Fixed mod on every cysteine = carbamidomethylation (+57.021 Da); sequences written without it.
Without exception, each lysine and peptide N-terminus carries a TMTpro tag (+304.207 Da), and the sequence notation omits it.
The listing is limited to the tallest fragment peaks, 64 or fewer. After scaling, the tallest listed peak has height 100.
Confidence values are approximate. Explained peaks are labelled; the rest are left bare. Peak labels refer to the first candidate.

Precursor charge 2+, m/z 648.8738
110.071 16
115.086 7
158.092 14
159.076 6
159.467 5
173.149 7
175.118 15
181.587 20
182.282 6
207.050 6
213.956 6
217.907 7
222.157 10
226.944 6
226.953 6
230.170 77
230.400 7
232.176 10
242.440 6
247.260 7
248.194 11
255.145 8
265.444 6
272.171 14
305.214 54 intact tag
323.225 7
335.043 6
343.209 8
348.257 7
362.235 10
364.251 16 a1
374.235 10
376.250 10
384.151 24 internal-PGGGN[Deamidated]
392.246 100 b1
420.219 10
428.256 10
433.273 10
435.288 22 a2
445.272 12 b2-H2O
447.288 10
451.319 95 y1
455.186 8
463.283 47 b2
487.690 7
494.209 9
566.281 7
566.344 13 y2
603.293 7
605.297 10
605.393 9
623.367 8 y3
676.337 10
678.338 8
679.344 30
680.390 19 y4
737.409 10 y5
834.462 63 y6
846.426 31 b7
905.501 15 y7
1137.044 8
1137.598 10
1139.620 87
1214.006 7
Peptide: SAPGGGN[Deamidated]K
Match confidence: very strong, 99%
PTMs: deamidation on N7; Elemental formula: C43[13C]14H95N11[15N]4O18; Precursor mass error: -0.0 ppm; Matched intensity: 47%; Protein match: Nucleophosmin (Npm1, Q61937); Taxon: Mus musculus; Measured neutral mass: 1295.733 Da

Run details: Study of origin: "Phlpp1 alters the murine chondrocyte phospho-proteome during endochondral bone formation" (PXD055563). Organism: Mus musculus. Conditions of this sample: material: chondrocytes; extract: total protein (unenriched); fraction: 01. Cleavage enzyme: trypsin. The mass spectrometer was Orbitrap Fusion Lumos.